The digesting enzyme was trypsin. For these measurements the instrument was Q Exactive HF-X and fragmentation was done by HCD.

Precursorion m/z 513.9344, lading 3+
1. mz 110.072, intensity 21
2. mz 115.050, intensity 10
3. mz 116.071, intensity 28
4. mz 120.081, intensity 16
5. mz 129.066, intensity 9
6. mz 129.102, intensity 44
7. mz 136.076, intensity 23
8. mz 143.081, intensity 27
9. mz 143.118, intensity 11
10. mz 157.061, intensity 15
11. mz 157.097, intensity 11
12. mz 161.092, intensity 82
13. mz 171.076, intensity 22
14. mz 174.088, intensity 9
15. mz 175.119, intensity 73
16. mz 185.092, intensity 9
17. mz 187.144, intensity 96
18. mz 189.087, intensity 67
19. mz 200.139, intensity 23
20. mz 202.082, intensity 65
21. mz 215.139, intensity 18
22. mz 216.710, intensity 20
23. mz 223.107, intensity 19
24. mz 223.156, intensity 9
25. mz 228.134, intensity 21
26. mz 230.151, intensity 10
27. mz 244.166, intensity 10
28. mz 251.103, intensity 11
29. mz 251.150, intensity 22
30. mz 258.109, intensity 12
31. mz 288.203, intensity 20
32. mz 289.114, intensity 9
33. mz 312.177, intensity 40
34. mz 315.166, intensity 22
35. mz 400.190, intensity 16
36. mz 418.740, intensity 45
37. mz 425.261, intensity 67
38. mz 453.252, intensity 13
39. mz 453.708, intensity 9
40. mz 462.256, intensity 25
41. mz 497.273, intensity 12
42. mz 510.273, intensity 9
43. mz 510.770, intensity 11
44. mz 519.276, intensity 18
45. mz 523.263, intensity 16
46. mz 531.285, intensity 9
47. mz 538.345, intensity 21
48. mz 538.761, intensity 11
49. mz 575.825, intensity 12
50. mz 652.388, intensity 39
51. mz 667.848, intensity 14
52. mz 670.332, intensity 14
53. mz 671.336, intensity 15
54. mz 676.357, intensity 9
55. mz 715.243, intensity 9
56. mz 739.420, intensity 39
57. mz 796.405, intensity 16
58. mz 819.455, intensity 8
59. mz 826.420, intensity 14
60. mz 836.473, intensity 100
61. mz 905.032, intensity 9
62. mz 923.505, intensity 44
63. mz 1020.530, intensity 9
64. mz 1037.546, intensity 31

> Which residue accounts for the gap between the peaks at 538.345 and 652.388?
Gap of 114.043 observed, consistent with residue mass 114.043 for asparagine (N).

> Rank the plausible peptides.
TSSNLNSPSNILHR 0.99

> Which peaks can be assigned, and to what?
mz,ion
110.072,imm(H)
157.097,int(SP-28)
161.092,a2
171.076,b2-18
174.088,int(SN-28)
175.119,y1
185.092,int(SP)
189.087,b2
200.139,int(NL-28)
202.082,int(SN)
223.156,int(LH-28)
228.134,int(NL)
251.150,int(LH)
258.109,b3-18
289.114,int(SSN)
312.177,y2
315.166,int(SNL)
418.740,y7^2
425.261,y3
453.252,y8-18^2
462.256,y8^2
510.273,y9-18^2
519.276,y9^2
538.345,y4
575.825,y10^2
652.388,y5
667.848,y12-17^2
676.357,y12^2
739.420,y6
836.473,y7
923.505,y8
1020.530,y9-17
1037.546,y9

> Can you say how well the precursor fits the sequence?
A theoretical m/z of 513.9340 puts the error at +0.8 ppm.